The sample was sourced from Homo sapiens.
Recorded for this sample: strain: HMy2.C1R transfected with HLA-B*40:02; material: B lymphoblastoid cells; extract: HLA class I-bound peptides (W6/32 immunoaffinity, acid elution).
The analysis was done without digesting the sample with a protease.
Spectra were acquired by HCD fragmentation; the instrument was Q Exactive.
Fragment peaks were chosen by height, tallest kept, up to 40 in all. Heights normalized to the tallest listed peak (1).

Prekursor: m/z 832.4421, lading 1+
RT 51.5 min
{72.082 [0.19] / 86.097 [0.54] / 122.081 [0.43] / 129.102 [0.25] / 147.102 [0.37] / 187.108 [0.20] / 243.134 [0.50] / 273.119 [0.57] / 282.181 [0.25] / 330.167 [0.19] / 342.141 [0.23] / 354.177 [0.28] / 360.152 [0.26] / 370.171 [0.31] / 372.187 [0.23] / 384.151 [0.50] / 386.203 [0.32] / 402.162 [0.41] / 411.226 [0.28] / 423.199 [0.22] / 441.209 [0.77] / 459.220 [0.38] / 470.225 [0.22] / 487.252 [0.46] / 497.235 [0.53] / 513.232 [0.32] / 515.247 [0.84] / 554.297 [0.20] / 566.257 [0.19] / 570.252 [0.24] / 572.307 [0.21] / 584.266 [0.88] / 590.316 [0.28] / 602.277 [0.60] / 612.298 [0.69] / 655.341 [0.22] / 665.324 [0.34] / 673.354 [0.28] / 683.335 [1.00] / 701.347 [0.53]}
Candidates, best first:
1. LESGGASVI - 90%
2. LENASSVI - 5%
Molecular formula: C35H61N9O14
Calculated mass: 831.4338 Da
Bonds covered: 5 of 8
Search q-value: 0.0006
From protein: SUN domain-containing protein 2 (SUN2, Q9UH99)
Species: Homo sapiens
Neutral mass: 831.435 Da
Order not shown by the fragments: L1-E2, G4-A6
Peak assignments for the leading candidate: Imm-V 72.082, Imm-L/I 86.097, SV internal 187.108, b_2 243.134, SGGA internal 273.119, b_3 330.167, a_6 487.252, b_6-H2O 497.235, b_6 515.247, y_7-H2O 572.307, b_7-H2O 584.266, y_7 590.316, b_7 602.277, a_8 673.354, b_8-H2O 683.335, b_8 701.347